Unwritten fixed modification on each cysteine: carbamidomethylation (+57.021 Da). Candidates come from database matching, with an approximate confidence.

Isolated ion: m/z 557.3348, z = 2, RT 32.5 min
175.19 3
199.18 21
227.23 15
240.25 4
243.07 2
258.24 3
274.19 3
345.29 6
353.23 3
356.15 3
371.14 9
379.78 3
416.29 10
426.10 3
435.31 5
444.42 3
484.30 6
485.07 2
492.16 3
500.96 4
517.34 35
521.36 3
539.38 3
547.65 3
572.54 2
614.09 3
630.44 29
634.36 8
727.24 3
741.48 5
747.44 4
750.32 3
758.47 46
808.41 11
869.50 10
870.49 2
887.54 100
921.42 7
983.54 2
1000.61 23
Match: ILEQLTAAVR - 99%
Chemical formula: C49H88N14O15
Calculated monoisotopic mass: 1112.6554 Da
Cleavages seen: 9 of 9
Observed mass: 1112.655 Da
Residues whose order the peaks leave open: none
Assignments: 887.54 y8, 758.47 y7, 517.34 y5, 630.44 y6, 1000.61 y9, 199.18 a2, 227.23 b2, 416.29 y4, 869.50 y8-18, 345.29 y3, 484.30 b4, 500.96 y9^2+, 175.19 y1, 444.42 y8^2+, 356.15 b3, 379.78 y7^2+, 274.19 y2, 983.54 y9-17

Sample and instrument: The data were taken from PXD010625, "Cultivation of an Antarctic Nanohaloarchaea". Sample details: run type: fraction series; organism: Candidatus Nanohaloarchaeum antarcticus with Halorubrum lacusprofundi (enrichment co-culture); material: cells (whole cell protein extract); extract: SDS-PAGE gel slice, in-gel trypsin digest; fraction: gel slice 52-95 kDa. enzyme=trypsin. Source instrument: Orbitrap Fusion Lumos. The fragment scans are low resolution (about ±0.5 m/z).